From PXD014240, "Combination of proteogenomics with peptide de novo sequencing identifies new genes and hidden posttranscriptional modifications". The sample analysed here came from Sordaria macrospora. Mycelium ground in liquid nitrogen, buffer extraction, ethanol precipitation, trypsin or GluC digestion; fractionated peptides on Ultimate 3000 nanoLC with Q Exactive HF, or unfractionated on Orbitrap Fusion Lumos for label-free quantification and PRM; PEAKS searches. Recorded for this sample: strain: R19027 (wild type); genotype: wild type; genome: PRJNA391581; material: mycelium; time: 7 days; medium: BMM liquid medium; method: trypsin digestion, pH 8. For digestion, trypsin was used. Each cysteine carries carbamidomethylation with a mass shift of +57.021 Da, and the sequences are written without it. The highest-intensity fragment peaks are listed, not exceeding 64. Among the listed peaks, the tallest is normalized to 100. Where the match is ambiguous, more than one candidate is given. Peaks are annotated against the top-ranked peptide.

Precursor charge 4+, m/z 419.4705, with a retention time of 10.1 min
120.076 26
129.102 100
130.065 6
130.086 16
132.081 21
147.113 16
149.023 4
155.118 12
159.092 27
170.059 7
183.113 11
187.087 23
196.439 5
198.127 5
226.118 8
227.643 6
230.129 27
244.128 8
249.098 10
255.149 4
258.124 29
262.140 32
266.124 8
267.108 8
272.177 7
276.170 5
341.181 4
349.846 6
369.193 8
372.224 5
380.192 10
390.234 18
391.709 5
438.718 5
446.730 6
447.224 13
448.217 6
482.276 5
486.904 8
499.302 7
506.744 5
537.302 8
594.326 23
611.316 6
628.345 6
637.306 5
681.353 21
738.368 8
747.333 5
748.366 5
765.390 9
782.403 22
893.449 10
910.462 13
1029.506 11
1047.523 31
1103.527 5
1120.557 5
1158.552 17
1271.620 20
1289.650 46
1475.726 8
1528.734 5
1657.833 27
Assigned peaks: y_1 147.113; y_2 262.140; y_3 390.234; y_4 537.302; y_5 594.326; y_6 681.353; y_6++ 341.181; y_7 782.403; y_7++ 391.709; y_8 910.462; y_9 1047.523; y_9+++ 349.846; y_11 1289.650; y_12 1475.726; y_12++ 738.368; b_4 499.302; b_5 628.345; b_10+++ 380.192; y_1-H2O 129.102; y_1-NH3 130.086; y_2-H2O 244.128; y_3-H2O 372.224; y_8-H2O++ 446.730; y_8-NH3++ 447.224; y_9-H2O 1029.506; y_10-H2O 1158.552; b_2-NH3 183.113; b_3-NH3 369.193; b_4-NH3 482.276; b_5-NH3 611.316; b_7-NH3++ 438.718; b_10-H2O 1120.557; internal-AW-CO 230.129; internal-EH-H2O 249.098; internal-AW 258.124; internal-HQ 266.124; internal-EH 267.108; internal-FK 276.170; internal-GFKD 448.217; W immonium 159.092
Putative IDs:
1) KAWLEHQTSGFKDK - 0.99
Modified residues: none
Chemical formula: C76H115N21O22
Backbone bonds with an ion: 12 of 13
Protein: Alpha-1,4 glucan phosphorylase (SMACR_09126, A0A8S8ZGG3)
Taxon: Sordaria macrospora
Measured neutral mass: 1673.853 Da
Order not fixed by the main ion series: K1-A2